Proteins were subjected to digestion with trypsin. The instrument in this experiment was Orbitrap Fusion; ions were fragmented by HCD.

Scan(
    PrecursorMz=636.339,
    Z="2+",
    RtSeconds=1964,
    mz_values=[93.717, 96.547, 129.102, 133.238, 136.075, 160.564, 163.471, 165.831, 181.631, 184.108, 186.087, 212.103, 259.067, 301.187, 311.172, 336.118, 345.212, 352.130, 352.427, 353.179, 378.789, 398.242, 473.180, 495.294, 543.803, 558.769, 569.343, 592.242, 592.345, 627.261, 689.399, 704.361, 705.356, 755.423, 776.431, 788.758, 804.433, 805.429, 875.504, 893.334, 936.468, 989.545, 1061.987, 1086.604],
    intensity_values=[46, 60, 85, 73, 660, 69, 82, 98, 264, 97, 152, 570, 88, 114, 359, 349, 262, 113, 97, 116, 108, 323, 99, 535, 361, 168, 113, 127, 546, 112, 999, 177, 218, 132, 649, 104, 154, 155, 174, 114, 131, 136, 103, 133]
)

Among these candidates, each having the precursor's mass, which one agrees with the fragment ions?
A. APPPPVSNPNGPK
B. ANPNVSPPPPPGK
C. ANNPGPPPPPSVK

Option: B; peptide: ANPNVSPPPPPGK. Matched b and y ions stand at 1 for A, 11 for B and 4 for C.

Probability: 0.99
Matched peaks:
m/z 301.187: y3 +PGK
m/z 398.242: y4 +P
m/z 495.294: y5 +P
m/z 592.345: y6 +P
m/z 689.399: y7 +P
m/z 776.431: y8 +S
m/z 875.504: y9 +V
m/z 989.545: y10 +N
m/z 1086.604: y11 +P
m/z 543.803: y11(2+)
m/z 186.087: b2 +AN
m/z 129.102: y1-H2O
m/z 184.108: int NP-CO
m/z 212.103: int NP
m/z 311.172: int PNV